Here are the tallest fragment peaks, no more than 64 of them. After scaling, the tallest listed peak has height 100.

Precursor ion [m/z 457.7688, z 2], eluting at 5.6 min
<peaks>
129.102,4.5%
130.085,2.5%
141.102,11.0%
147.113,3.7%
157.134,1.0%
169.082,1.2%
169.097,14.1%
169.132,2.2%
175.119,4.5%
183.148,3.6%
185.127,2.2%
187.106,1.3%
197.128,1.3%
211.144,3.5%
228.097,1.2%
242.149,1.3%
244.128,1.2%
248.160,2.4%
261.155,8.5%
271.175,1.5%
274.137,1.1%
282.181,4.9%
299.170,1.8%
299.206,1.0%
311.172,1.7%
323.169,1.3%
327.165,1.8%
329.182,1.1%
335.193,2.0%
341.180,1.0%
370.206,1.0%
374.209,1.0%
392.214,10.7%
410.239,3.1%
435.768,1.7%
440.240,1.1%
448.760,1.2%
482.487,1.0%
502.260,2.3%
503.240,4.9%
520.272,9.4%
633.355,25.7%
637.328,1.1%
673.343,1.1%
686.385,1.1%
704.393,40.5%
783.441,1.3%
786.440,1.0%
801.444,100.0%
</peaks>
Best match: IPALQGSTK
Assignment confidence: 99%
PTMs: none; Molecular formula: C40H71N11O13; Mass error: -0.3 ppm; Backbone bonds with an ion: 8 of 8; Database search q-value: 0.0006; Order not shown by the fragments: none
Fragment assignments: 147.113 [y1], 248.160 [y2], 335.193 [y3], 392.214 [y4], 520.272 [y5], 633.355 [y6], 704.393 [y7], 801.444 [y8], 211.144 [b2], 282.181 [b3], 129.102 [y1-H2O], 130.085 [y1-NH3], 502.260 [y5-H2O], 503.240 [y5-NH3], 686.385 [y7-H2O], 783.441 [y8-H2O], 183.148 [a2], 448.760 [precursor-H2O^2+], 141.102 [PA-CO internal], 157.134 [AL-CO internal], 169.097 [PA internal], 185.127 [AL internal], 242.149 [LQ internal], 299.170 [LQG internal], 370.206 [ALQG internal], 410.239 [PALQ internal]

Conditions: Cell lysate digested and fractionated offline (about 48 fractions); fractions analysed by LC-MS/MS on an Orbitrap Fusion Lumos, processed with MaxQuant. Cleaved with trypsin. Measurements were performed with Orbitrap Fusion Lumos as the instrument.